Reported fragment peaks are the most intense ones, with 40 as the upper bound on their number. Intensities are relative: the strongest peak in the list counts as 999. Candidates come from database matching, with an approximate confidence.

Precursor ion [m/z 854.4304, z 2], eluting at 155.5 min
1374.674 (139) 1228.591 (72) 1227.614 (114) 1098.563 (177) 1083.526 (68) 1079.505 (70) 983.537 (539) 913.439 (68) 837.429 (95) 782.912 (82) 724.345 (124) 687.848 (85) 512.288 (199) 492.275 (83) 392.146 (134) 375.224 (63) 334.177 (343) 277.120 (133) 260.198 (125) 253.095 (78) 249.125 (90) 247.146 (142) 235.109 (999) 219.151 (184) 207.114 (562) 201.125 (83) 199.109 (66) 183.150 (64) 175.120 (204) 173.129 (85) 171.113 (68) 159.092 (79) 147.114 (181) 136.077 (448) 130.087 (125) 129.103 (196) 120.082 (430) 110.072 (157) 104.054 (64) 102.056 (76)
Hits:
- AYVFEDPFNIHDLK | very high, 99%
Mods: none
Elemental formula: C81H114N18O23
Bonds covered: 9 of 13
From protein: ATP-dependent 6-phosphofructokinase, liver type (PFKL, P17858)
Residues: 592-605
Observed mass: 1706.846 Da
Matched peaks:
ion	m/z
immonium E	102.056
immonium H	110.072
immonium F	120.082
y1-H2O	129.103
y1-NH3	130.087
immonium Y	136.077
y1	147.114
a2	207.114
int. VF-CO	219.151
b2	235.109
int. VF	247.146
int. FE-CO	249.125
int. HD	253.095
y2	260.198
int. FE	277.120
b3	334.177
y3	375.224
int. FED	392.146
y8++	492.275
y4	512.288
y11++	687.848
int. PFNIHD	724.345
y8	983.537
y9	1098.563
y10	1227.614
y11	1374.674

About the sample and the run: The biological material was derived from Homo sapiens. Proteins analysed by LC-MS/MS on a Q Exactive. Recorded for this sample: method: Q Exactive, LC-MS/MS. Fragmentation = HCD.